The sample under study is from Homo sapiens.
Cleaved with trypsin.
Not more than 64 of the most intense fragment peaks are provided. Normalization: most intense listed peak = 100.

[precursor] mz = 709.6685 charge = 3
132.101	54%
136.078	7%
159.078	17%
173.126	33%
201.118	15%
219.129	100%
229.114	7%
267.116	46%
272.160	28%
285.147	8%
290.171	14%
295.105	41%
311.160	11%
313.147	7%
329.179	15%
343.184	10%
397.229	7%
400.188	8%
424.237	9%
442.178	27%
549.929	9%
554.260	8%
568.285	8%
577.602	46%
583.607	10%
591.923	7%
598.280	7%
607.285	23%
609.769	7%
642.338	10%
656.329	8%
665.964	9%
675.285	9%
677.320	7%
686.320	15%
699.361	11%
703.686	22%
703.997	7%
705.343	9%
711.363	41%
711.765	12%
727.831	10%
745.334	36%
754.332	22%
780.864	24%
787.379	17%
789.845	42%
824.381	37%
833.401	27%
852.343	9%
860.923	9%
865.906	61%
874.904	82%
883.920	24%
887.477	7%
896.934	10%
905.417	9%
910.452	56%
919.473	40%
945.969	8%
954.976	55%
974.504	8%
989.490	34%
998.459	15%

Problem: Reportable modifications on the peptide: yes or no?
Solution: The answer is yes: carbamidomethylation on C9.

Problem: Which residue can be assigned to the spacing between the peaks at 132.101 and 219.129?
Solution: It works out to 87.028, which fits serine (S) (residue mass 87.032).

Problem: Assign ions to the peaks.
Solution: y1 +I (132.101), y2 +S (219.129), y3 +A (290.171), b2 +MY (295.105), b3 +F (442.178), b5 +LT (656.329), b10²⁺ (609.769), b11²⁺ +M (675.285), b13²⁺ +GT (754.332), b14²⁺ +A (789.845), b19²⁺ (998.459), y2-H2O (201.118), y3-H2O (272.160), y19-H2O²⁺ (989.490), b13-H2O²⁺ (745.334), b16-H2O²⁺ (874.904), a2 (267.116), p-NH3³⁺ (703.997), GT internal (159.078), imm. Y (136.078)

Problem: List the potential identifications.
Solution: MYFLTAHHC(cam)GMGTASTAASI
Probability: 99%

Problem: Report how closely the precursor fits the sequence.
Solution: The deviation from the calculated m/z of 709.6534 is +21.3 ppm.